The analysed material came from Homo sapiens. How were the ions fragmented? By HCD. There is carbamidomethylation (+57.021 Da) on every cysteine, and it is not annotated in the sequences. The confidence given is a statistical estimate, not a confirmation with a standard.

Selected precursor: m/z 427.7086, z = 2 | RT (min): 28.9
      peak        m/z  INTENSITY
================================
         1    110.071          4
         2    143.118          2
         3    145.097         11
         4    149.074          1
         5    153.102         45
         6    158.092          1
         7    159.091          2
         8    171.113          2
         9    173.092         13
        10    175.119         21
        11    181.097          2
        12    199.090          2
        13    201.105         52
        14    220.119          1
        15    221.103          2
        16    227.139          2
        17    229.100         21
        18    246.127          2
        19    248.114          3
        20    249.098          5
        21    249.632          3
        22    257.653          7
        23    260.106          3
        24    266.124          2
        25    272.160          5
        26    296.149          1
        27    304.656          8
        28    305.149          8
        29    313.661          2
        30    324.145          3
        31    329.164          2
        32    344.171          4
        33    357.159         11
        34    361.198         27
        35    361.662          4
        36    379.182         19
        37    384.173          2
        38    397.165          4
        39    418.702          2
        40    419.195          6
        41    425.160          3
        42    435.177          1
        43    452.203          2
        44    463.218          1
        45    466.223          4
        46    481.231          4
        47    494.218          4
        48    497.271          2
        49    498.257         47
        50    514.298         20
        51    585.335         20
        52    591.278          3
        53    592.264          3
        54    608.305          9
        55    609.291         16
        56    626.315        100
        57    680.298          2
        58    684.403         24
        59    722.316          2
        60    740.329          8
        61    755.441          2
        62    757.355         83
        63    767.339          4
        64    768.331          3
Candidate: PMQHWR 0.98
Elemental formula: C38H55N13O8S | Monoisotopic mass: 853.4017 Da | Bond coverage: 5 of 5 | Precursor neutral mass: 853.403 Da | Residues whose order the peaks leave open: none
Fragment ions: y4 at 626.315; y5 at 757.355; a2 at 201.105; y3 at 498.257; y2 at 361.198; y1 at 175.119; b2 at 229.100; y5^2 at 379.182; y4-NH3 at 609.291; b3 at 357.159; y4-H2O at 608.305; y4-NH3^2 at 305.149; y5-NH3 at 740.329; precursor-NH3^2 at 419.195; y3-NH3 at 481.231; MQH internal at 397.165; b4 at 494.218; y2-NH3 at 344.171; immonium H at 110.071; a4 at 466.223; HW internal at 324.145; MQ internal at 260.106; QH internal at 266.124; precursor-H2O^2 at 418.702; QHW internal at 452.203; y4^2 at 313.661; b5 at 680.298; immonium W at 159.091; a3 at 329.164; y1-NH3 at 158.092; HW-CO internal at 296.149